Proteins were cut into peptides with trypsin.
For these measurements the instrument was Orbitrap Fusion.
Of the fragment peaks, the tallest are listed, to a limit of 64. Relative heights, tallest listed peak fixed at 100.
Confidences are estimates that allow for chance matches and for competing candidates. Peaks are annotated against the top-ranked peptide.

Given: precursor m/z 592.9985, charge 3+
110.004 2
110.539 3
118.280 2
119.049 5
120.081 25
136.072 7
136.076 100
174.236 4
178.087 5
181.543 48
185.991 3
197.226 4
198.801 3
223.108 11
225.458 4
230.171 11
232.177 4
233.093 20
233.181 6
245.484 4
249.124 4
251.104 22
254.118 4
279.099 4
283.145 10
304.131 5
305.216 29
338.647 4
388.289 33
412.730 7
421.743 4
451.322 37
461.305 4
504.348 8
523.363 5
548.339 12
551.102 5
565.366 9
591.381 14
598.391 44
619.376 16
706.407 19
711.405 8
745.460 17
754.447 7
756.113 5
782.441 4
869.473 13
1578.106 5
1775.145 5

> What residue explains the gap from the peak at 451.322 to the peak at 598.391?
The peaks are 147.069 apart, matching phenylalanine (F) with residue mass 147.068.

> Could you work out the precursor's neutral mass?
In daltons, 1775.974, from (m/z − 1.00728) × 3.

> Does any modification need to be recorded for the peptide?
Yes (a TMTpro tag on K4 and a TMTpro tag on K9).

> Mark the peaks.
451.322 is y1 | 598.391 is y2 | 745.460 is y3 | 251.104 is b2 | 754.447 is b4 | 869.473 is b5 | 233.093 is b2-18 | 304.131 is b3-18 | 223.108 is a2 | 279.099 is internal-DY | 504.348 is internal-AK(+304.21) | 548.339 is internal-K(+304.21)D | 591.381 is internal-SAK(+304.21) | 619.376 is internal-AK(+304.21)D | 706.407 is internal-SAK(+304.21)D | 711.405 is internal-K(+304.21)DY | 782.441 is internal-AK(+304.21)DY | 120.081 is imm(F) | 136.076 is imm(Y) | 305.216 is intact tag

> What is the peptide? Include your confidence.
YSAK(+304.21)DYFFK(+304.21) (prob. 99%)

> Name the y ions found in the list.
y1, y2 and y3.

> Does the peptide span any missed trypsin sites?
The peptide has 1, after K4.

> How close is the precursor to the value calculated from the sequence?
Compared with the calculated m/z (592.9987), the error amounts to -0.4 ppm.

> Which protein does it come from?
Alpha-soluble NSF attachment protein (Napa, Q9DB05), residues 200 to 208 (other genes whose proteins hold it: 1).